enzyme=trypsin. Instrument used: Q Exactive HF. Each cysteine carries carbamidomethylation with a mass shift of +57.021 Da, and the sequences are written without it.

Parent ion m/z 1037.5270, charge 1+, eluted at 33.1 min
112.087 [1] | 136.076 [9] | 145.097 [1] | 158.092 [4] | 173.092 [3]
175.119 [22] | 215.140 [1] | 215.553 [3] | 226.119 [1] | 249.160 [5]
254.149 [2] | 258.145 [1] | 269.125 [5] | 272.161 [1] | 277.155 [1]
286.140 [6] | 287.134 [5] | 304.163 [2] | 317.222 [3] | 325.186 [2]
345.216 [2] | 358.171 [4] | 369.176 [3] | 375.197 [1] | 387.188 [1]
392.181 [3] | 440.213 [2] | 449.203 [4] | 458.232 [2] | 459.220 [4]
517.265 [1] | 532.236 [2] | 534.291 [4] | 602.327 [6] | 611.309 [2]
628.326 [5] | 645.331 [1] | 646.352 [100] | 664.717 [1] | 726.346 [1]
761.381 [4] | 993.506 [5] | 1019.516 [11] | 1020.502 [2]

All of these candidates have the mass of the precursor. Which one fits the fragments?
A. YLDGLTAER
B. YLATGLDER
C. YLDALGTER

Candidate A. Per candidate, the matched b and y ions number 8 for A, 4 for B and 6 for C.

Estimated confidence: 0.99
Annotated peaks: R-NH3 immonium = 112.087 | Y immonium = 136.076 | internal TA-CO = 145.097 | internal TA = 173.092 | y(1) = 175.119 | internal LT = 215.140 | a(2) = 249.160 | internal GLT-H2O = 254.149 | internal GLT = 272.161 | b(2) = 277.155 | internal LDG = 286.140 | y(2) = 304.163 | y(3) = 375.197 | internal DGLT = 387.188 | b(3) = 392.181 | b(4) = 449.203 | y(4)-H2O = 458.232 | y(4)-NH3 = 459.220 | b(6)-H2O = 645.331 | y(6) = 646.352 | y(7) = 761.381 | precursor-H2O = 1019.516 | precursor-NH3 = 1020.502